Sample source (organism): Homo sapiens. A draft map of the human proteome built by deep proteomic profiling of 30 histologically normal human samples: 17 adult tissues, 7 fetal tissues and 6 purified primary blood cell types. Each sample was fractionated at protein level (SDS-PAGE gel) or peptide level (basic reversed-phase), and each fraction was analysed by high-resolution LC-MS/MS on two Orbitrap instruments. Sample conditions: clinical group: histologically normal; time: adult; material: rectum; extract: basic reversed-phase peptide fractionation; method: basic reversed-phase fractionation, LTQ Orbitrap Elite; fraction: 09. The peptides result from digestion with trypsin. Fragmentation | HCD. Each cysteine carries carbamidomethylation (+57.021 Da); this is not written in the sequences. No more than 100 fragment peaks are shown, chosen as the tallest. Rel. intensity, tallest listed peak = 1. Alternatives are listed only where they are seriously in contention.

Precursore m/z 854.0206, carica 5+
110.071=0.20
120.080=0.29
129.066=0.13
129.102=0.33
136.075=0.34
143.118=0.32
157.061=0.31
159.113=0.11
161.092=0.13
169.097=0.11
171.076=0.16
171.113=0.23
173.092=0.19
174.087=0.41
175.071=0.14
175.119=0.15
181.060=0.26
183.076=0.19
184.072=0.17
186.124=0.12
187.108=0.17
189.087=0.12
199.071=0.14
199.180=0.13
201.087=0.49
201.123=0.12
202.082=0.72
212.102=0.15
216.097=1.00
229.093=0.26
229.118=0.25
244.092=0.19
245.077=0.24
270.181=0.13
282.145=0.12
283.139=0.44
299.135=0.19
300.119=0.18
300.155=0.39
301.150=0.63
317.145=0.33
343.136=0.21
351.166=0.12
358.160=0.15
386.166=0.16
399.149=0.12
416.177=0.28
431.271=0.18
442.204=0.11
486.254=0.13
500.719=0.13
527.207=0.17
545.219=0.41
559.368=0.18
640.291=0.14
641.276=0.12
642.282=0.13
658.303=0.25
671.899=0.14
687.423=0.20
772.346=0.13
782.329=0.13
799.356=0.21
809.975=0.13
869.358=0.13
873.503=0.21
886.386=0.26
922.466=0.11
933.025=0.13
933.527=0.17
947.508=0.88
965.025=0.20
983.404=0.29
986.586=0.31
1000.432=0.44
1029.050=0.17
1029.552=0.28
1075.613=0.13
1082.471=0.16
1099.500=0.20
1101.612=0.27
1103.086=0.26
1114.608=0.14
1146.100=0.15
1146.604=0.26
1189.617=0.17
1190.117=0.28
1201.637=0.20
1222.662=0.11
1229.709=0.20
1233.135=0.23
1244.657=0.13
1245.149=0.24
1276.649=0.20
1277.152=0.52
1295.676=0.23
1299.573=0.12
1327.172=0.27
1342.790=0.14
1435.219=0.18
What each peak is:
mz,ion
431.271,y(3) +RQK
559.368,y(4) +K
687.423,y(5) +Q
873.503,y(6) +W
986.586,y(7) +L
1101.612,y(8) +D
1229.709,y(9) +K
1342.790,y(10) +L
671.899,y(10)^2
809.975,y(12)^2 +YL
965.025,y(14)^2 +YM(+15.99)
1029.050,y(15)^2 +Q
1146.100,y(17)^2 +SF
1189.617,y(18)^2 +S
1233.135,y(19)^2 +S
1276.649,y(20)^2 +S
1327.172,y(21)^2 +T
202.082,b(2) +NS
301.150,b(3) +V
416.177,b(4) +D
545.219,b(5) +E
658.303,b(6) +L
772.346,b(7) +N
886.386,b(8) +N
1000.432,b(9) +N
1099.500,b(10) +V
1299.573,b(12) +EA
129.102,y(1)-H2O
933.025,y(14)-CH4SO^2
1244.657,y(20)-CH4SO^2
184.072,b(2)-H2O
283.139,b(3)-H2O
399.149,b(4)-NH3
527.207,b(5)-H2O
640.291,b(6)-H2O
641.276,b(6)-NH3
869.358,b(8)-NH3
983.404,b(9)-NH3
1082.471,b(10)-NH3
174.087,a(2)
143.118,int. AV-CO
157.061,int. SS-H2O
159.113,int. SV-CO
161.092,int. TS-CO
169.097,int. SV-H2O
171.076,int. TS-H2O
171.113,int. AV
173.092,int. EA-CO
175.071,int. SS
183.076,int. EA-H2O
187.108,int. SV
189.087,int. TS
201.087,int. EA
201.123,int. VE-CO
216.097,int. SQ
229.093,int. NN
229.118,int. VE
245.077,int. DE
282.145,int. VEA-H2O
299.135,int. SQT-H2O
300.155,int. VEA
317.145,int. SQT
343.136,int. NNN
358.160,int. DEL
442.204,int. NNNV
120.080,immonium F
136.075,immonium Y
933.527,y(14)-CH4SO^2 13C
1029.552,y(15)^2 13C
1146.604,y(17)^2 13C
1190.117,y(18)^2 13C
1245.149,y(20)-CH4SO^2 13C
1277.152,y(20)^2 13C
Peptide: NSVDELNNNVEAVSQTSSSSFQYM(+15.99)YLLKDLWQKRQK
P(correct): 0.99
Other candidates: none
Modified residues: oxidation on M24
Molecular formula: C185H289N51O63S
Monoisotopic mass: 4265.0699 Da
Error: -0.8 ppm
Share of listed intensity explained: 78%
Backbone bonds with an ion: 26 of 35
From protein: Fibrinogen beta chain (FGB, P02675)
Protein positions: 125-160
Measured neutral mass: 4265.067 Da